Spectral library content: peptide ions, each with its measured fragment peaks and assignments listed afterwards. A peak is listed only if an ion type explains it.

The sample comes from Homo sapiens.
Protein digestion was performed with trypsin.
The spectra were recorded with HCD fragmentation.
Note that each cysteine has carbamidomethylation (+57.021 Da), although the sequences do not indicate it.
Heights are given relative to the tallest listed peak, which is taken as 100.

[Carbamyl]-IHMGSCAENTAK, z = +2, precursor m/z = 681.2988
(102.056,8) <imm(E)>
(110.072,100) <imm(H)>
(129.102,42) <a1>
(130.086,20) <y1-NH3>
(147.113,37) <y1>
(200.139,9) <y2-H2O>
(201.123,7) <y2-NH3>
(216.098,8) <int(NT)>
(218.150,15) <y2>
(241.111,5) <int(HM-CO)>
(244.093,8) <int(EN)>
(266.161,5) <a2>
(269.105,17) <int(HM)>
(294.156,69) <b2>
(319.198,8) <y3>
(425.197,6) <b3>
(433.242,13) <y4>
(562.286,5) <y5>
(594.249,5) <y11-H2O^2>
(603.255,39) <y11^2>
(633.322,4) <y6>
(793.353,4) <y7>
(880.381,6) <y8>
(919.398,4) <y9-H2O>
(920.388,4) <y9-NH3>
(929.359,4) <b8>
(937.403,42) <y9>
(1043.414,5) <b9>
(1051.426,4) <y10-NH3>
(1068.446,41) <y10>
Confidence in the match: confident

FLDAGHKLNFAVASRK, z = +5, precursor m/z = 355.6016
(110.071,3) <imm(H)>
(120.081,100) <imm(F)>
(129.102,6) <y1-H2O>
(143.118,7) <int(AV-CO)>
(159.076,8) <int(AS)>
(171.113,2) <int(AV)>
(187.071,2) <int(DA)>
(201.123,4) <int(LD-CO)>
(229.118,4) <int(LD)>
(231.144,3) <y4^2>
(233.165,8) <a2>
(261.160,2) <b2>
(280.679,3) <y5^2>
(316.199,2) <y6^2>
(376.197,3) <b7-H2O^2>
(390.245,7) <y3>
(443.260,3) <y12^3>
(461.282,29) <y4>
(466.935,3) <y13^3>
(503.296,2) <y9^2>
(505.278,4) <y14^3>
(505.612,5) <y14^3 iso1>
(560.351,18) <y5>
(567.344,2) <y10^2>
(631.388,7) <y6>
Confidence in the match: confident